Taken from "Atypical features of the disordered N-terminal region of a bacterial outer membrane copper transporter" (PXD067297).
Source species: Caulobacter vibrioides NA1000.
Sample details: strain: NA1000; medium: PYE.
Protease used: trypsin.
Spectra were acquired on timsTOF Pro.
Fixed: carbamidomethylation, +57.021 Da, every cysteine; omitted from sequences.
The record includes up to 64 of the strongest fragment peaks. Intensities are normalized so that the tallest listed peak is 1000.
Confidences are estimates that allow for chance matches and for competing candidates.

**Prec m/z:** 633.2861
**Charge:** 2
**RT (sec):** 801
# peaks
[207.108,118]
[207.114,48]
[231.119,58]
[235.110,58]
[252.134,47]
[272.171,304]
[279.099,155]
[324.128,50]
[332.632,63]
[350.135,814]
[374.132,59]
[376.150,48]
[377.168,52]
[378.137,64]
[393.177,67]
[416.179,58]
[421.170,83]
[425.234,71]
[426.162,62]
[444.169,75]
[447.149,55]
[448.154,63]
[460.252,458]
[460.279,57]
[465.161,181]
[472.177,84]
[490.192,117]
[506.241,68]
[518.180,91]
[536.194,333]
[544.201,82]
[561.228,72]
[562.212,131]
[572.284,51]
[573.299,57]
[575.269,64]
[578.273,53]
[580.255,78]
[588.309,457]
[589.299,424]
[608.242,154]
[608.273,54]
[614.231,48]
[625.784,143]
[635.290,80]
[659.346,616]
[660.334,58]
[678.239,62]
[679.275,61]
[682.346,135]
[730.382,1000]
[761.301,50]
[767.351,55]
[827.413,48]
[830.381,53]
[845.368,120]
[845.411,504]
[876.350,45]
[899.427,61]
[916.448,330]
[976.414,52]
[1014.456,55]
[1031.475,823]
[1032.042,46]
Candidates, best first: {"AYDADAAQSTPR": "90%"}
Mods: none | Molecular formula: C52H80N16O21 | Theoretical neutral mass: 1264.5684 Da | Mass error: -8.5 ppm | Species: Caulobacter vibrioides | Precursor neutral mass: 1264.558 Da
Labelled peaks:
ion	m/z
a(2)	207.114
b(2)	235.110
y(2)	272.171
YD internal	279.099
b(3)	350.135
a(4)	393.177
b(4)	421.170
y(4)	460.252
YDAD internal	465.161
b(5)	536.194
y(5)	588.309
y(6)	659.346
y(7)	730.382
y(8)	845.411
y(9)-17	899.427
y(9)	916.448
y(10)-17	1014.456
y(10)	1031.475